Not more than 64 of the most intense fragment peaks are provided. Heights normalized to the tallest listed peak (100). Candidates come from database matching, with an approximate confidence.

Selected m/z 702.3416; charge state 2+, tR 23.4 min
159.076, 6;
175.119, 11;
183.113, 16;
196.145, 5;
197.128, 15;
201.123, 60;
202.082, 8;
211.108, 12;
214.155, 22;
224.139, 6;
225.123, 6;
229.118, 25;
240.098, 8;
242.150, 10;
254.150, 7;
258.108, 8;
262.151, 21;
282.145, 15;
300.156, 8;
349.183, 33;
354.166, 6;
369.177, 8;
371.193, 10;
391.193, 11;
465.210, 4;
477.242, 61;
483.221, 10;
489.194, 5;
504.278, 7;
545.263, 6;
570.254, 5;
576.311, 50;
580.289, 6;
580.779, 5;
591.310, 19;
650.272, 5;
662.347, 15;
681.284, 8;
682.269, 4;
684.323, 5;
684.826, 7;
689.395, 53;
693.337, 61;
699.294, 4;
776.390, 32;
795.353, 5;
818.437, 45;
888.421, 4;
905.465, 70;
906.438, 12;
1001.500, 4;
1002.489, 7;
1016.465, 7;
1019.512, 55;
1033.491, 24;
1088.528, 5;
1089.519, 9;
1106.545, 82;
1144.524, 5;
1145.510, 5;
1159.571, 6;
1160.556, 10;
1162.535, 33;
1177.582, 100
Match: QLEQENASLESR
Est. probability: 0.99
Competing matches: -
Mass error: -0.1 ppm | Backbone bonds with an ion: 9 of 11 | Taxon: Mus musculus
Peak annotations:
  175.12 y1
  214.16 a2
  224.14 b2-H2O
  225.12 b2-NH3
  242.15 b2
  262.15 y2
  354.17 b3-NH3
  371.19 b3
  391.19 y3
  504.28 y4
  591.31 y5
  662.35 y6
  693.34 precursor-H2O^2
  776.39 y7
  1016.47 y9-NH3
  1033.49 y9
  1144.52 y10-H2O
  1145.51 y10-NH3
  1162.54 y10

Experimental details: Source species: Mus musculus. Sample details: strain: CM+ leukemia cells (Cbfb+/56M, Mx1-Cre+), mixed C57BL/6;129S background; material: leukemia cells, nuclear lysate; health: acute myeloid leukemia; treatment: vehicle (DMSO); time: 24 h; extract: anti-RUNX1 immunoprecipitation. Digestion of the proteins employed trypsin. The peptide ions were fragmented by HCD; the mass spectrometer was Orbitrap Fusion Lumos.